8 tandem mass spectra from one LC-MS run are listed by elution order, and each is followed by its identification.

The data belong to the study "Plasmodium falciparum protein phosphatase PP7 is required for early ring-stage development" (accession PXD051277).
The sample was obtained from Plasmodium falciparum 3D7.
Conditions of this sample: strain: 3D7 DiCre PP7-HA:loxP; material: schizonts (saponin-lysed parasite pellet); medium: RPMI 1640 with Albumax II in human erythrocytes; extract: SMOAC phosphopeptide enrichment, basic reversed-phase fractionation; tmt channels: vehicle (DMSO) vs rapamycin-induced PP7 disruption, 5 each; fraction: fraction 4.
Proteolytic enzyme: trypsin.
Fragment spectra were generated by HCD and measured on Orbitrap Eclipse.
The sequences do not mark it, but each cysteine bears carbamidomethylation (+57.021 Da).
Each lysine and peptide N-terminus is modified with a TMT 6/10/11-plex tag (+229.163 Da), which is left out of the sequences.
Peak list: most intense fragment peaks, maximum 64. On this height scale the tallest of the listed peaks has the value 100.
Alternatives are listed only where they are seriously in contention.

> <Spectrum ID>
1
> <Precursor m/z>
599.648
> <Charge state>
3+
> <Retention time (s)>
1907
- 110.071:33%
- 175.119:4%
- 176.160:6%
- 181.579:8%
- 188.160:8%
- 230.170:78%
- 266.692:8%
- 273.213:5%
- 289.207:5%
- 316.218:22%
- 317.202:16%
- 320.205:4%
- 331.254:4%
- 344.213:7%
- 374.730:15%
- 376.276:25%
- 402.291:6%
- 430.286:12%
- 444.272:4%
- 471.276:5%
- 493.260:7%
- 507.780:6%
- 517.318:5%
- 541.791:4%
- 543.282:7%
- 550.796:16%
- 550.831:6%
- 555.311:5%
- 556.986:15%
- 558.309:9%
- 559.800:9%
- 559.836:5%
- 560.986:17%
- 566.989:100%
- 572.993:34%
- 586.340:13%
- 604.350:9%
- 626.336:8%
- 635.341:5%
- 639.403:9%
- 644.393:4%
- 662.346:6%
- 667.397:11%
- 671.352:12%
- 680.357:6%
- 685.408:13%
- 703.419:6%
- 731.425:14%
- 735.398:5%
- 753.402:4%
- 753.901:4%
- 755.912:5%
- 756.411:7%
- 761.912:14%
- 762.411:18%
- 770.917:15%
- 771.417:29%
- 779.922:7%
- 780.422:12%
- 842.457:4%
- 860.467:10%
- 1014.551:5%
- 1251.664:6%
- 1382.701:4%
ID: SISS(ph)VHESERK
Assignment confidence: 0.95
Next best: none found
Calculated monoisotopic mass: 1795.9235 Da | Protein's organism: Plasmodium falciparum | Precursor neutral mass: 1795.922 Da
Annotation:
110.071  immonium H
230.170  whole tag
266.692  y2^2
289.207  a1
317.202  b1
374.730  y4^2
376.276  y1
402.291  a2
430.286  b2
507.780  y6^2
517.318  b3
566.989  prec-H3PO4^3
586.340  b4-H3PO4
635.341  y9-H3PO4^2
644.393  y3-NH3
662.346  b10-H3PO4^2
685.408  b5-H3PO4
731.425  y4-NH3
860.467  y5-NH3
1014.551  y6

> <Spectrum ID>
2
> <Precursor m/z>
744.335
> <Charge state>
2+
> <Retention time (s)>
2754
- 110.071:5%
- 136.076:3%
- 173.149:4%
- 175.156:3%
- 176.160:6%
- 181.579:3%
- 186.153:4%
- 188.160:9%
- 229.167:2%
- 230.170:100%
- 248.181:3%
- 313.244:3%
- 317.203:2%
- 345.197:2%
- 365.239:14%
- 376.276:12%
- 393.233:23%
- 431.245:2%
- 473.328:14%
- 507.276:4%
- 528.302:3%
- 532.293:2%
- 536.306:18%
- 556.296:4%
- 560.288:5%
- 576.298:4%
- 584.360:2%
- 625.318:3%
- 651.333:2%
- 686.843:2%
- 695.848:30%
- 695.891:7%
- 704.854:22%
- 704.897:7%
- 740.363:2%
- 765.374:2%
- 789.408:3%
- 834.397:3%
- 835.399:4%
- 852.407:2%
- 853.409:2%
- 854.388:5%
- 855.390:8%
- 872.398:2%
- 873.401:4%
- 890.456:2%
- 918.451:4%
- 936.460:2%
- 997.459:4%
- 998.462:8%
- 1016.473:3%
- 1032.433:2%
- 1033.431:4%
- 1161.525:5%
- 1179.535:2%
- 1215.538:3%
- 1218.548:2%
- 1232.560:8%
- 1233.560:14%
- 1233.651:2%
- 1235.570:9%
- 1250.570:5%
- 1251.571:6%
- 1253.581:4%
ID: YYS(ph)NDCK
Assignment confidence: 0.99
Next best: none found
Calculated monoisotopic mass: 1486.6569 Da | Precursor neutral mass: 1486.655 Da
Annotation:
136.076  immonium Y
230.170  whole tag
365.239  a1
376.276  y1
393.233  b1
528.302  a2
536.306  y2
556.296  b2
625.318  b3-H3PO4
651.333  y3
765.374  y4
834.397  y5-H3PO4
854.388  b5-H3PO4
997.459  y6-H3PO4

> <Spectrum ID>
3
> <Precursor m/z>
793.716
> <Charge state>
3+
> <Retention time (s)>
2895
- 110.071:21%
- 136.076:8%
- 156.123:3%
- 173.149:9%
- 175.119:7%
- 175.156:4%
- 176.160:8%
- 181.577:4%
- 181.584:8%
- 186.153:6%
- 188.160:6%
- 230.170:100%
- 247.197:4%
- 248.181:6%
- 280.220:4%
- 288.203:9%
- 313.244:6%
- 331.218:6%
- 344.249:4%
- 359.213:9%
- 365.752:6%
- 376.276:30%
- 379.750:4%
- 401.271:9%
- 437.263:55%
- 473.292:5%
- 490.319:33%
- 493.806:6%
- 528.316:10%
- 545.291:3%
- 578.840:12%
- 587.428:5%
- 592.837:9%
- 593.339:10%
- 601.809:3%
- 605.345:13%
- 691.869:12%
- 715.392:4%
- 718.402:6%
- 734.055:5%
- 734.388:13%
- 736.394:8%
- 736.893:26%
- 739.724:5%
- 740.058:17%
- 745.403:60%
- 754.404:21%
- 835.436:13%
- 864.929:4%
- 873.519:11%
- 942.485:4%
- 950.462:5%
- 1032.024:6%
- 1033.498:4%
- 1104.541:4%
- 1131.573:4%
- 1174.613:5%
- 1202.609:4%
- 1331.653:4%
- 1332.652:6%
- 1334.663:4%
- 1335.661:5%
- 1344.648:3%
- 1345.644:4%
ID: KGNDLS(ph)EM(ox)DTEDNK
Assignment confidence: 0.99
Next best: none found
Calculated monoisotopic mass: 2378.1281 Da | Protein's organism: Plasmodium falciparum | Precursor neutral mass: 2378.126 Da
Annotation:
230.170  whole tag
376.276  y1
379.750  b3^2
437.263  b4^2
473.292  y2-NH3
490.319  y2
493.806  b5^2
528.316  b6-H3PO4^2
587.428  b1
592.837  b7-H3PO4^2
593.339  b7-H3PO4^2+i
605.345  y3
734.388  y4
835.436  y5
873.519  b4
950.462  y6
1033.498  y7-CH4SO

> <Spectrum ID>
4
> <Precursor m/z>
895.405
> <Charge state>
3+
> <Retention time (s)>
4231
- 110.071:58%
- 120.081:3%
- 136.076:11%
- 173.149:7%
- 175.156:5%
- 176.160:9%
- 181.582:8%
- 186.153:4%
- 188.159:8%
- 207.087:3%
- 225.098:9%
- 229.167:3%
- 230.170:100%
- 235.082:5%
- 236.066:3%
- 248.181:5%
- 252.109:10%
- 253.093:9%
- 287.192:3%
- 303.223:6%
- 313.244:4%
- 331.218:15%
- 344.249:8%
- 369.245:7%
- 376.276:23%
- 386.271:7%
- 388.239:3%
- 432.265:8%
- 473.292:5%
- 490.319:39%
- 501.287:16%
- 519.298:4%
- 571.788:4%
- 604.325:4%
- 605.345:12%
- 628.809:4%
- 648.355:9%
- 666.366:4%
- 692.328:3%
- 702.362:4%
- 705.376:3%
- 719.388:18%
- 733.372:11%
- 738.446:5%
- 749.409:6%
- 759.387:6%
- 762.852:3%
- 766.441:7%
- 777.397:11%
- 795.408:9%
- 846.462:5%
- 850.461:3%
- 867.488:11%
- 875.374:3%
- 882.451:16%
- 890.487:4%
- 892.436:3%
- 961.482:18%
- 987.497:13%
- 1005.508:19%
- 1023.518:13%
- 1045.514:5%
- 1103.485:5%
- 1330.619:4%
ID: TTS(ph)FELDHNGNNYYNDNK
Assignment confidence: 0.98
Next best: none found
Calculated monoisotopic mass: 2683.1957 Da | Protein's organism: Plasmodium falciparum | Precursor neutral mass: 2683.193 Da
Annotation:
110.071  immonium H
120.081  immonium F
136.076  immonium Y
225.098  internal DH-CO
230.170  whole tag
252.109  internal HN
253.093  internal DH
303.223  a1
331.218  b1
376.276  y1
432.265  b2
473.292  y2-NH3
490.319  y2
501.287  b3-H3PO4
571.788  b8-H3PO4^2
605.345  y3
628.809  b9-H3PO4^2
648.355  b4-H3PO4
702.362  y4-NH3
719.388  y4
777.397  b5-H3PO4
875.374  b5
882.451  y5
890.487  b6-H3PO4
1005.508  b7-H3PO4
1045.514  y6
1103.485  b7
1330.619  y9

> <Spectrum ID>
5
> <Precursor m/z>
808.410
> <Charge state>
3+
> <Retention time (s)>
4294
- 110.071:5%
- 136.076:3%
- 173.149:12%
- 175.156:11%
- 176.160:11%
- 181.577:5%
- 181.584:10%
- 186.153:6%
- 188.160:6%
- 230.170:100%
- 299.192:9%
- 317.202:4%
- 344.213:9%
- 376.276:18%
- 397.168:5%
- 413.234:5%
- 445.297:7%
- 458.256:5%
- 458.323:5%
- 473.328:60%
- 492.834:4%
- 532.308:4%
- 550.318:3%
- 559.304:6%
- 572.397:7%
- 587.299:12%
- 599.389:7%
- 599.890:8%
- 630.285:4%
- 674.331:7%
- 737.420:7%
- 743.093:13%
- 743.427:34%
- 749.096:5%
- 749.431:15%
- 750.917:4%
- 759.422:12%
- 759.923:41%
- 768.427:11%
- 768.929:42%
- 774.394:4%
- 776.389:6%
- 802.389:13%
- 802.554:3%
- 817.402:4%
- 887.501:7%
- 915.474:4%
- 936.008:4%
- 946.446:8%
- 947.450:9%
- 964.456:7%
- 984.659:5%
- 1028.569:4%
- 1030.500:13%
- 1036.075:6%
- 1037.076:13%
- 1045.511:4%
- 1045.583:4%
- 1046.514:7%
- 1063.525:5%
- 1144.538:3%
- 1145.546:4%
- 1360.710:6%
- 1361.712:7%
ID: NNESQLDNVS(ph)IKS(ph)K
Assignment confidence: 0.99
Next best: none found
Calculated monoisotopic mass: 2422.2115 Da | Protein's organism: Plasmodium falciparum | Precursor neutral mass: 2422.208 Da
Annotation:
230.170  whole tag
344.213  b1
376.276  y1
445.297  y2-H3PO4
458.256  b2
458.323  y4-H3PO4^2
559.304  a3
587.299  b3
674.331  b4
774.394  a5
802.389  b5
802.554  y3-H3PO4
915.474  b6
1030.500  b7
1144.538  b8
1145.546  b8+i

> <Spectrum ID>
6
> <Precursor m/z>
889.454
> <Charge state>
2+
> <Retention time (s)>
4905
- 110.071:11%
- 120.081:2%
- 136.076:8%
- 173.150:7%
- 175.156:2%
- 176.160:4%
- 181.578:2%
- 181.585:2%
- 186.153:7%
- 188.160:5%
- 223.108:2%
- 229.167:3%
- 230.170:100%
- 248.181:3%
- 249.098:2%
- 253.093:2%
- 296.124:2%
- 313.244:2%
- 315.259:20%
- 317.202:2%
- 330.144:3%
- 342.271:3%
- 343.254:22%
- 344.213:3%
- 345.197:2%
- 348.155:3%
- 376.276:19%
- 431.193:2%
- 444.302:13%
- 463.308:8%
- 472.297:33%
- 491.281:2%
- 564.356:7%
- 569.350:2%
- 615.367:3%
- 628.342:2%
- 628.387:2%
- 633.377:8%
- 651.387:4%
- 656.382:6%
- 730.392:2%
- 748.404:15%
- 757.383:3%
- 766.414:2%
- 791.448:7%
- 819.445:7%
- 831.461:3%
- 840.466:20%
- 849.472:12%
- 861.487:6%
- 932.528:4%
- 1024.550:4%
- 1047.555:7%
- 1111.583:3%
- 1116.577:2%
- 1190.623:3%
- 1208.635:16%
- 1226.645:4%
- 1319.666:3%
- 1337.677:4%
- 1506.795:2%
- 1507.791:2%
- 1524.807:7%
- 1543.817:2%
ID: IEPSYIDS(ph)TSK
Assignment confidence: 0.99
Next best: none found
Calculated monoisotopic mass: 1776.8952 Da | Protein's organism: Plasmodium falciparum | Precursor neutral mass: 1776.893 Da
Annotation:
136.076  immonium Y
230.170  whole tag
315.259  a1
330.144  internal PSY-H2O
343.254  b1
348.155  internal PSY
376.276  y1
444.302  a2
463.308  y2
472.297  b2
564.356  y3
569.350  b3
628.387  a4
633.377  y4-H3PO4
656.382  b4
748.404  y5-H3PO4
791.448  a5
819.445  b5
840.466  prec-H3PO4^2
861.487  y6-H3PO4
932.528  b6
1024.550  y7-H3PO4
1047.555  b7
1111.583  y8-H3PO4
1116.577  b8-H3PO4
1208.635  y9-H3PO4
1337.677  y10-H3PO4

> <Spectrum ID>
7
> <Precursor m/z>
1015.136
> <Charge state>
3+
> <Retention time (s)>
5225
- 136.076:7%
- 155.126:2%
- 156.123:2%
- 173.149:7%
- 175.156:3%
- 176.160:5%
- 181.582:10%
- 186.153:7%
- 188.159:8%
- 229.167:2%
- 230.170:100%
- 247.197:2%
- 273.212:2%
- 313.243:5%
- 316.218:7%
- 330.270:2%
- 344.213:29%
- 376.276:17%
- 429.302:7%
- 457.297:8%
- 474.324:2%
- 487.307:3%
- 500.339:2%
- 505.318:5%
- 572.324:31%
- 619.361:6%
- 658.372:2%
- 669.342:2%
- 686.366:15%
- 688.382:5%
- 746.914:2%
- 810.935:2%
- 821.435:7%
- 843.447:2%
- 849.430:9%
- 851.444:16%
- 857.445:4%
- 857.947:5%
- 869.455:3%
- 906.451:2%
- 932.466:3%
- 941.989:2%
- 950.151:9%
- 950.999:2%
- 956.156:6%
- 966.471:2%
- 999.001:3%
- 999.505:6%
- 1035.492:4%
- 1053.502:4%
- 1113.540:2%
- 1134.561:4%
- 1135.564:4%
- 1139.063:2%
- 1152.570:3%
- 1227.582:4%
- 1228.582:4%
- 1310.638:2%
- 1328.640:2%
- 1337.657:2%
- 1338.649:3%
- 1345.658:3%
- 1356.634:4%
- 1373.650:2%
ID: NLDNYTYNEKVS(ph)DYS(ph)NEK
Assignment confidence: 0.95
Next best: none found
Calculated monoisotopic mass: 3042.3869 Da | Protein's organism: Plasmodium falciparum | Precursor neutral mass: 3042.386 Da
Annotation:
136.076  immonium Y
230.170  whole tag
316.218  a1
344.213  b1
376.276  y1
429.302  a2
457.297  b2
487.307  y2-H2O
505.318  y2
572.324  b3
619.361  y3
658.372  a4
669.342  b4-NH3
686.366  b4
688.382  y4-H3PO4
821.435  a5
849.430  b5
851.444  y5-H3PO4
857.445  b10^2
857.947  b10^2+i
932.466  b6-H2O
966.471  y6-H3PO4
999.001  b13-H3PO4^2
999.505  b13-H3PO4^2+i
1113.540  b7
1227.582  b8
1228.582  b8+i
1356.634  b9

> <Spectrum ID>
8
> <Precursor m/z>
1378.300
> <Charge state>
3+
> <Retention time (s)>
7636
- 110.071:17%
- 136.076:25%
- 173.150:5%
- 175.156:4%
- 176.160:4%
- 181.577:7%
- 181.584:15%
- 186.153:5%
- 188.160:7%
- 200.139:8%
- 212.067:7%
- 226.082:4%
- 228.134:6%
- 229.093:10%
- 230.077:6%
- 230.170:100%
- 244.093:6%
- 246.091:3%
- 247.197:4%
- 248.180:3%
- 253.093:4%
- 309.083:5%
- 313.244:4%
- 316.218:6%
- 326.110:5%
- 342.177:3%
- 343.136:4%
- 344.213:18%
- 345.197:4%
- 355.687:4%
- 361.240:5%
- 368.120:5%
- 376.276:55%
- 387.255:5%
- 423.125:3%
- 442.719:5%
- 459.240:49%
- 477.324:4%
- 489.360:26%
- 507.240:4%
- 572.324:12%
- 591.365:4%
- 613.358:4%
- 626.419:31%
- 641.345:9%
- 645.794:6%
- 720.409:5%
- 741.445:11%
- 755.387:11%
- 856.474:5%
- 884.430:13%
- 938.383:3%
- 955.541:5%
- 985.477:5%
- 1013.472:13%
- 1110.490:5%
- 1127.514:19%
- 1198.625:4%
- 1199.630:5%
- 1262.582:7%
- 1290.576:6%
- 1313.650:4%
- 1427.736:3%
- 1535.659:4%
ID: NDLS(ph)NEENYMNIYDNNNNIIIDNEVDDHLK
Assignment confidence: 0.99
Next best: none found
Calculated monoisotopic mass: 4131.8774 Da | Protein's organism: Plasmodium falciparum | Precursor neutral mass: 4131.878 Da
Annotation:
110.071  immonium H
136.076  immonium Y
200.139  internal NI-CO
226.082  internal NE-H2O
228.134  internal NI
229.093  internal NN
230.077  internal DN
230.170  whole tag
244.093  internal NE
246.091  internal MN
253.093  internal DH
316.218  a1
342.177  internal NNI
343.136  internal NNN
344.213  b1
368.120  internal DDH
376.276  y1
459.240  b2
489.360  y2
572.324  b3
626.419  y3
641.345  b4-H3PO4
741.445  y4
755.387  b5-H3PO4
856.474  y5
884.430  b6-H3PO4
955.541  y6
1013.472  b7-H3PO4
1127.514  b8-H3PO4
1198.625  y8
1199.630  y8+i
1290.576  b9-H3PO4
1313.650  y9
1535.659  b11-H3PO4